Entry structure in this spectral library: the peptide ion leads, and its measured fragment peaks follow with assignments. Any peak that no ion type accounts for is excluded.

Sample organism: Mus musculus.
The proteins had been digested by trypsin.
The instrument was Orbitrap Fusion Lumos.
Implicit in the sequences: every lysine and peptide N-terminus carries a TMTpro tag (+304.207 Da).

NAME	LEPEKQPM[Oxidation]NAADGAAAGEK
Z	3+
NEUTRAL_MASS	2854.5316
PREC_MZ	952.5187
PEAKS
305.21(54) (cleaved tag)
390.30(28) (a_1)
418.30(100) (b_1)
451.32(41) (y_1)
547.34(62) (b_2)
562.35(9) (y_2-H2O)
620.36(28) (y_3-NH3)
637.39(27) (y_3)
708.42(31) (y_4)
773.44(11) (b_4)
779.46(25) (y_5)
787.46(14) (int(PEKQ))
850.49(11) (y_6)
907.52(31) (y_7)
1022.55(18) (y_8)
1093.59(11) (y_9)
1164.63(10) (y_10)
1333.80(21) (b_6)
1458.76(18) (y_13-CH4SO)
Conf.: fairly high, 85%
Could also be: LEPEKQP[Oxidation]MNAADGAAAGEK [very low, 15%]